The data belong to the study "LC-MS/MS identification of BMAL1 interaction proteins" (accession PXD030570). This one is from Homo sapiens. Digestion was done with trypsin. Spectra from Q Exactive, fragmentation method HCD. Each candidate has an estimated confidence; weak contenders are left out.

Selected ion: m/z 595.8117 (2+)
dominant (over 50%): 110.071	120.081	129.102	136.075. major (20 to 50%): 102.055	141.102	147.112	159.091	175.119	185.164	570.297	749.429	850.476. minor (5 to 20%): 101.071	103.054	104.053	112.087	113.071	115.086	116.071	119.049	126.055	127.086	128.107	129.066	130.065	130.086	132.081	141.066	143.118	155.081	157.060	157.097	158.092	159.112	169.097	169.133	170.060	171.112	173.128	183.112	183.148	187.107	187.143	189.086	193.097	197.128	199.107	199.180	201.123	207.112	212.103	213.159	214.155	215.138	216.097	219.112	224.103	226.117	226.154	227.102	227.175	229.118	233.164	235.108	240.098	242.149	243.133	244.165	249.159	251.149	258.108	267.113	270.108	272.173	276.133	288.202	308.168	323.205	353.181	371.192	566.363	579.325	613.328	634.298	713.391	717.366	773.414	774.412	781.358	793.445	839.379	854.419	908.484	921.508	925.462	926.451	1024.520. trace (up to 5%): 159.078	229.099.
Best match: DGPATGLGSFLR
Match confidence: high
Mods: none
Chemical formula: C52H83N15O17
Calculated monoisotopic mass: 1189.6091 Da
Explained intensity: 19%
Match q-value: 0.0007
Protein: DNA polymerase epsilon catalytic subunit A (POLE, Q07864)
Residues: 1309-1320
Measured neutral mass: 1189.609 Da
Stretches of unproven order: D1-P3, G6-L7, G8-F10
Fragment ions: {"imm(R-NH3)": 112.087, "imm(F)": 120.081, "y1-NH3": 158.092, "y1": 175.119, "b3": 270.108, "y2": 288.202, "y5": 579.325, "y7": 749.429, "y8": 850.476, "y9": 921.508}